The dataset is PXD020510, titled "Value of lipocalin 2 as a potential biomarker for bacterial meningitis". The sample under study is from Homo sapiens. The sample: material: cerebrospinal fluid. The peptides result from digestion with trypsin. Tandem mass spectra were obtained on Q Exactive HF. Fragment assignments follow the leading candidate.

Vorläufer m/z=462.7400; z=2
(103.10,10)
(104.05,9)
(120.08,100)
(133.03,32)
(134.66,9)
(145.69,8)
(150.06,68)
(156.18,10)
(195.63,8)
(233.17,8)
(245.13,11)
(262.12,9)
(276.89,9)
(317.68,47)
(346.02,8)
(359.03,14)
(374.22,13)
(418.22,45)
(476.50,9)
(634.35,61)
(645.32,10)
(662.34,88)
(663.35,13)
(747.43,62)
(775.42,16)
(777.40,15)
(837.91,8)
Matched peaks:
| m/z | ion |
|---|---|
| 150.06 | y1 |
| 777.40 | y6 |
| 262.12 | b2 |
| 418.22 | b3 |
| 662.34 | b5 |
| 775.42 | b6 |
| 645.32 | b5-NH3 |
| 634.35 | a5 |
| 747.43 | a6 |
| 245.13 | int. PF |
| 104.05 | M immonium |
| 120.08 | F immonium |
Ranked matches:
- FNRPFLM (prob. 0.98)
Mods: none | Calculated mass: 923.4687 Da | Mass error: -3.6 ppm | Backbone bonds with an ion: 5 of 6